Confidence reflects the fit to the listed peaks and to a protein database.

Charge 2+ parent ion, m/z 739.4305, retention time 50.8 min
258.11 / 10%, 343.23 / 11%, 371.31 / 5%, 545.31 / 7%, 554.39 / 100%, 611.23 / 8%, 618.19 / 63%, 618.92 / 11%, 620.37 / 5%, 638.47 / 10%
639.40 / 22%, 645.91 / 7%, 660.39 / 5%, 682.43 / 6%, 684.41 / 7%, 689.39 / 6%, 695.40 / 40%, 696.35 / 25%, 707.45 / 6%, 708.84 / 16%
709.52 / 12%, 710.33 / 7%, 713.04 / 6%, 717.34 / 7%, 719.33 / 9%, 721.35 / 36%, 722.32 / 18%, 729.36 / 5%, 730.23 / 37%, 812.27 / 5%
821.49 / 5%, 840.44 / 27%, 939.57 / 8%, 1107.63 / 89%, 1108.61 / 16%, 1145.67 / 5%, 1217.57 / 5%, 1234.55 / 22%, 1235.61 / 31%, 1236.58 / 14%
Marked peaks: {"258.11": "b3", "343.23": "a4", "545.31": "y11-H2O++", "554.39": "y11++", "620.37": "b7-H2O", "638.47": "b7", "639.40": "y13++", "684.41": "y6", "709.52": "a8", "719.33": "b8-H2O", "730.23": "precursor-H2O++", "840.44": "y8", "939.57": "y9", "1107.63": "y11", "1108.61": "y11 iso1", "1145.67": "b12"}
Candidate sequences: {"SLGLPAVVGTHIASR": 0.99}
Modifications: none | Precursor error: +3.5 ppm | Intensity explained: 51% | Bond coverage: 7 of 14 | Precursor neutral mass: 1476.846 Da

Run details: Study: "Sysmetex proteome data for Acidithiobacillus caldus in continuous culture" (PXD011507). organism=Acidithiobacillus caldus. Conditions of this sample: strain: DSM 8584; genome: GCF_000175575.2; setting: axenic continuous culture, 38 °C; medium: Mackintosh basal salt medium with 5 mM potassium tetrathionate, pH 2.0. Digested with trypsin. These are CID spectra acquired on LTQ Orbitrap Elite. Fragments were measured at unit resolution, so match them within 0.5 m/z.